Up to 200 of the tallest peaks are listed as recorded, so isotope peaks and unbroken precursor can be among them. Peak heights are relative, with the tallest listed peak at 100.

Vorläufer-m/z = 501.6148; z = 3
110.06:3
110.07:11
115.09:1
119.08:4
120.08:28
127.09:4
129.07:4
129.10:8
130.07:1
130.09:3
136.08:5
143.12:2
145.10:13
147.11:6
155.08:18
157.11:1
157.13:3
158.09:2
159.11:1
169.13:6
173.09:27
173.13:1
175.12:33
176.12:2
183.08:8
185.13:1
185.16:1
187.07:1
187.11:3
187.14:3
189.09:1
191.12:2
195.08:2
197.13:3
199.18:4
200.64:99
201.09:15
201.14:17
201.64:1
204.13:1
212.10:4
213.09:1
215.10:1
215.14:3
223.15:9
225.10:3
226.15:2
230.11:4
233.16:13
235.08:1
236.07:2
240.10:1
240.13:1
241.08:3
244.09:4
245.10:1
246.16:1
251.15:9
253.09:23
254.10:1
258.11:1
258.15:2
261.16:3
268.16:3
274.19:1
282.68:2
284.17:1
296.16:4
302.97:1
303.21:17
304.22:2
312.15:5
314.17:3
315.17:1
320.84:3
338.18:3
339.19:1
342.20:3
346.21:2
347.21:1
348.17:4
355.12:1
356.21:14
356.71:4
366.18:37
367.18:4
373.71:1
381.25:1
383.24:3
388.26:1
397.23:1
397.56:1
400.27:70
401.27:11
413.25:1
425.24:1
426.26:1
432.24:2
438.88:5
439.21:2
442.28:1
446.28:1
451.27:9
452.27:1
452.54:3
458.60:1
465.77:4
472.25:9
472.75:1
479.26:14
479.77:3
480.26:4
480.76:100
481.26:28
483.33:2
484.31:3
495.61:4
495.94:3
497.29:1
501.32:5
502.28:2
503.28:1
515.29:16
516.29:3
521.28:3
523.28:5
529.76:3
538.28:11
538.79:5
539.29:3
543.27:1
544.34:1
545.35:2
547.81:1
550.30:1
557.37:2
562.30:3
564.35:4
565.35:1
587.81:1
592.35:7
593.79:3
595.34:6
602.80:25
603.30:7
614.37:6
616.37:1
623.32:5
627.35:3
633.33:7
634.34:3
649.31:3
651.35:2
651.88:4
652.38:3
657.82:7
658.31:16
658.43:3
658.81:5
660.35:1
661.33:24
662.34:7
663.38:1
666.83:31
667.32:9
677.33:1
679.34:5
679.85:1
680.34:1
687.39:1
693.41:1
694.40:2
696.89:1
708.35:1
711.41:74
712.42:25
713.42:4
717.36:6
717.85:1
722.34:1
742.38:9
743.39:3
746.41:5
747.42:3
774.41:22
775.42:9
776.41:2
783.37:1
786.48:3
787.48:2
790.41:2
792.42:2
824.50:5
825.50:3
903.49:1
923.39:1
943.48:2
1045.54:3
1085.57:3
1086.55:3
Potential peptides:
#1 EALLDHIPVDPKR: 99%
Calculated mass: 1501.8253 Da | Intensity explained: 54% | From protein: 6-phosphogluconolactonase (devB, Q0RH15) | Protein's organism: Frankia alni | Measured neutral mass: 1501.823 Da
Annotated peaks:
- imm(H), 110.07
- y1-H2O, 157.11
- int(AL-CO), 157.13
- y1-NH3, 158.09
- int(PV-CO), 169.13
- a2, 173.09
- y1, 175.12
- y1 iso1, 176.12
- b2-H2O, 183.08
- int(AL), 185.13
- int(VD-CO), 187.11
- int(PV), 197.13
- y3++, 200.64
- b2, 201.09
- y3++ iso1, 201.14
- y3++ iso2, 201.64
- int(DP), 213.09
- int(VD), 215.10
- int(HI-CO), 223.15
- int(DH-CO), 225.10
- int(PK), 226.15
- int(HI), 251.15
- int(DH), 253.09
- int(DH) iso1, 254.10
- y4++, 258.15
- b3-H2O, 296.16
- y2, 303.21
- y2 iso1, 304.22
- int(PVD), 312.15
- b3, 314.17
- int(LLD), 342.20
- y6++, 356.21
- y6++ iso1, 356.71
- int(LDH), 366.18
- int(LDH) iso1, 367.18
- y3-NH3, 383.24
- y10+++, 397.23
- y3, 400.27
- y3 iso1, 401.27
- int(IPVD), 425.24
- y12+++, 458.60
- int(LLDH), 479.26
- int(LLDH) iso1, 480.26
- precursor-H2O+++, 495.61
- precursor-H2O+++ iso1, 495.94
- y4-H2O, 497.29
- y4, 515.29
- y4 iso1, 516.29
- y10++, 595.34
- y5, 614.37
- a6, 651.35
- y11++, 651.88
- y11++ iso1, 652.38
- b6-H2O, 661.33
- b6-H2O iso1, 662.34
- b6, 679.34
- b6 iso1, 680.34
- y6-H2O, 693.41
- y6, 711.41
- y6 iso1, 712.42
- y6 iso2, 713.42
- b7-H2O, 774.41
- b7-H2O iso1, 775.42
- b7-H2O iso2, 776.41
- b7, 792.42
- y7, 824.50
- y7 iso1, 825.50

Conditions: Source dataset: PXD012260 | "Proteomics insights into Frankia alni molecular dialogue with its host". The sample material stems from Frankia alni ACN14a. The sample: strain: ACN14a. Peptides were generated by digestion with trypsin. Analysis was carried out on Q Exactive.